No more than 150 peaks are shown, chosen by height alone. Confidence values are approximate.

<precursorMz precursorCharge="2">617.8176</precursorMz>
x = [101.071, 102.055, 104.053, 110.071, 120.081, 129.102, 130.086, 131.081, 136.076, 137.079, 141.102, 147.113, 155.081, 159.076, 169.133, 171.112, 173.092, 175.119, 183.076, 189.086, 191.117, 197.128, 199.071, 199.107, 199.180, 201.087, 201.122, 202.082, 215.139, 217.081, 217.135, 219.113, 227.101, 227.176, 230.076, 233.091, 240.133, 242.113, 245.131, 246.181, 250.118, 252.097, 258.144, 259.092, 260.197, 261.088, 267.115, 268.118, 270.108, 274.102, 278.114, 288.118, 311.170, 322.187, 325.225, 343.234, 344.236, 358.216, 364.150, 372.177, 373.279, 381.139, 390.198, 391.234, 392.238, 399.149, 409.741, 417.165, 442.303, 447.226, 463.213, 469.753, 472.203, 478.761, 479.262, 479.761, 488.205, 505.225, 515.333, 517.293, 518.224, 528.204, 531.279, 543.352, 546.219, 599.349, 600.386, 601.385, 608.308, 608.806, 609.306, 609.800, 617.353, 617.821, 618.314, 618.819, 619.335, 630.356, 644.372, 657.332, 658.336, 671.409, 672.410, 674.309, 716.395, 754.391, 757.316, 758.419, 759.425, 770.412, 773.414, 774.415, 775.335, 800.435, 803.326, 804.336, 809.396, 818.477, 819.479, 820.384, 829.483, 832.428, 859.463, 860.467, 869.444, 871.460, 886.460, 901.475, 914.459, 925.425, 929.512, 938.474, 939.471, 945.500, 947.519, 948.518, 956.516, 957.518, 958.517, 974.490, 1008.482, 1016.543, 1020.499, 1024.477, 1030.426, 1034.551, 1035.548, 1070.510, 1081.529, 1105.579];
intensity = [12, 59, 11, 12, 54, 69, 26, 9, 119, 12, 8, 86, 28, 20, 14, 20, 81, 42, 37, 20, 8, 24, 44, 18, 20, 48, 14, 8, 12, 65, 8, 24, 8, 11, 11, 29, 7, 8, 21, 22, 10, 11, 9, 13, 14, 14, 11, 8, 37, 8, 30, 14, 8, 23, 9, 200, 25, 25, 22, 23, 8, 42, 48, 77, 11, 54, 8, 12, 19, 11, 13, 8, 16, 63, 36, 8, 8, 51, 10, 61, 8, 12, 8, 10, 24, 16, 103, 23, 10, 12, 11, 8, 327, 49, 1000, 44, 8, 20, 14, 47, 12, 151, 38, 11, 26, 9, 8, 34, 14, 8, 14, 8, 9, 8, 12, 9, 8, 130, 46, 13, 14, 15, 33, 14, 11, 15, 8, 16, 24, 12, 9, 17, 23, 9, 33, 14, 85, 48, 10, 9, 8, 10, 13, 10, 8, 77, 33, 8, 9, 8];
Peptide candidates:
- EASEFAGTVPVK, high, 99%
Mods: none | Chemical formula: C55H87N13O19 | Matched intensity: 30% | Backbone bonds with an ion: 10 of 11 | Neutral mass: 1233.621 Da | Order taken from the database: A6-G7
Fragment matches: y(3) (343.23), y(7) (671.41), y(8) (818.48), y(1) (147.11), a(2) (173.09), y(10) (1034.55), y(1)-H2O (129.10), a(1) (102.06), b(4)-H2O (399.15), imm. F (120.08), prec^2 (617.82), b(2) (201.09), y(8)+i (819.48), y(7)+i (672.41), b(3)-H2O (270.11), b(2)-H2O (183.08), y(10)+i (1035.55), y(9) (947.52), y(1)-NH3 (130.09), y(3)+i (344.24), b(5)-H2O (546.22), internal SEF (364.15), y(2) (246.18), y(4) (442.30), b(3) (288.12), y(9)+i (948.52), b(4) (417.17), y(5) (543.35), y(10)-H2O (1016.54), internal GTV (258.14), y(9)-H2O (929.51), y(3)-H2O (325.23), b(11)-H2O (1070.51), y(8)^2 (409.74), y(11) (1105.58), internal GTV-H2O (240.13)

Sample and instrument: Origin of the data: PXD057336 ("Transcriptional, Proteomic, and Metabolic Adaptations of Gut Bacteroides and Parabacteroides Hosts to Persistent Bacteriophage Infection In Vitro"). The protease here was trypsin. Mass spectrometer Orbitrap Exploris 480, fragmentation HCD.